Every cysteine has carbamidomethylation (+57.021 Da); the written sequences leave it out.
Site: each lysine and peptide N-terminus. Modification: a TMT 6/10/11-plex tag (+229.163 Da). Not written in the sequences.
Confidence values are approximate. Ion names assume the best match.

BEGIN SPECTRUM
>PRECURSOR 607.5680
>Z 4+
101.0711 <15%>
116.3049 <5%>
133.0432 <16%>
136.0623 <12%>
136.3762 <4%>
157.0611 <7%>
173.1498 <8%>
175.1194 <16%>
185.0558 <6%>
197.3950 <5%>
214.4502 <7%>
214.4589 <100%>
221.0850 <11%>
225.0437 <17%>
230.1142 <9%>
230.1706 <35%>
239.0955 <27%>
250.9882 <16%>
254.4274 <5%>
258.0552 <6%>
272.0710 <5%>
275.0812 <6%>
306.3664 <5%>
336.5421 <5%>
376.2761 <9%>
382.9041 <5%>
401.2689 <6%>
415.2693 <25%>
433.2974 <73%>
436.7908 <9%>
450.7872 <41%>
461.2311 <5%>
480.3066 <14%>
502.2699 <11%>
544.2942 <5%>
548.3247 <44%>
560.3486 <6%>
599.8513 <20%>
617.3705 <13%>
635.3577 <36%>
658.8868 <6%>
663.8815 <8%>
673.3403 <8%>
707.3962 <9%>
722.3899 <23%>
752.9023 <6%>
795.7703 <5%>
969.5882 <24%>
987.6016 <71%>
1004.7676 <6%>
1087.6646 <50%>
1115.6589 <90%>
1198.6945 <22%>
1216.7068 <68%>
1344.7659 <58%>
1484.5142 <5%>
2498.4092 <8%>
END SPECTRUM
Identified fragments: 376.2761 -> y1 +K, 433.2974 -> y2 +G, 548.3247 -> y3 +D, 635.3577 -> y4 +S, 722.3899 -> y5 +S, 415.2693 -> b4 2+, 450.7872 -> b5 2+ +A, 987.6016 -> b6 +S, 1115.6589 -> b7 +Q, 1216.7068 -> b8 +T, 1344.7659 -> b9 +Q, 752.9023 -> b10 2+ +C, 969.5882 -> b6-H2O, 1198.6945 -> b8-H2O, 599.8513 -> b8-H2O 2+, 663.8815 -> b9-H2O 2+, 1087.6646 -> a7, 230.1142 -> internal QT, 275.0812 -> internal CN, 101.0711 -> Imm-Q, 133.0432 -> Imm-C(cam), 230.1706 -> tag ion
Proposed peptides:
1) GKGQASQTQCNSSSDGK - 0.99
Calculated monoisotopic mass: 2426.2428 Da; Error: +0.0 ppm; Matched intensity: 66%; Cleavages seen: 12 of 16; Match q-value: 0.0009; Source protein: Grainyhead-like protein 2 homolog (GRHL2, Q6ISB3); Observed mass: 2426.243 Da

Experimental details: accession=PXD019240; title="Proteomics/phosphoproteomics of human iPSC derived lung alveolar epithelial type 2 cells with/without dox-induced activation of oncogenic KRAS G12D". The sample analysed here came from Homo sapiens. Cleaved with trypsin. The measurements were made on Q Exactive HF-X. Peaks come from MaxQuant's processed lists, in which most multiply charged fragments are given as 1+.